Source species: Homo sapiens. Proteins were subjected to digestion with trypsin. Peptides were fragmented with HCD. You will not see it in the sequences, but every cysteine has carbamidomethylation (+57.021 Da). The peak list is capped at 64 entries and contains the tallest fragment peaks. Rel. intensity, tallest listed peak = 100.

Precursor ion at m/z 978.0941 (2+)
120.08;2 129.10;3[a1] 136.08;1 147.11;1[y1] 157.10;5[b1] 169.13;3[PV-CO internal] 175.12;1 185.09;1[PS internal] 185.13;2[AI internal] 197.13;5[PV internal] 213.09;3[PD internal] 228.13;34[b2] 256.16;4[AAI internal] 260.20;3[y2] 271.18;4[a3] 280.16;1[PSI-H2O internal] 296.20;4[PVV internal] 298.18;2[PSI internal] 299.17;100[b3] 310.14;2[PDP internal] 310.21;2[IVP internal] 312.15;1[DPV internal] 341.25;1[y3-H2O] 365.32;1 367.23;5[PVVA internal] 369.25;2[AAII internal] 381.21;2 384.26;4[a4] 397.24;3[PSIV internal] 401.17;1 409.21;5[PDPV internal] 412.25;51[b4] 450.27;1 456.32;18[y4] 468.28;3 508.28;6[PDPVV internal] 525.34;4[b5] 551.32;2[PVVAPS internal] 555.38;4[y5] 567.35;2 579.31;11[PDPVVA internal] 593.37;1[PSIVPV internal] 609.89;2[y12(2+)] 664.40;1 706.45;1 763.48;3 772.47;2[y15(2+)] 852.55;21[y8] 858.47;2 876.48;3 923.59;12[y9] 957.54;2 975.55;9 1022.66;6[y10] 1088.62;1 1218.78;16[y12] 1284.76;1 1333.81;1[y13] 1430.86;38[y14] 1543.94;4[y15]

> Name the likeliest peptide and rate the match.
[Carbamyl]-LAAIIPDPVVAPSIVPVLK
Certainty: very high

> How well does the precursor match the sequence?
The computed m/z is 978.1006; the error is therefore -6.7 ppm.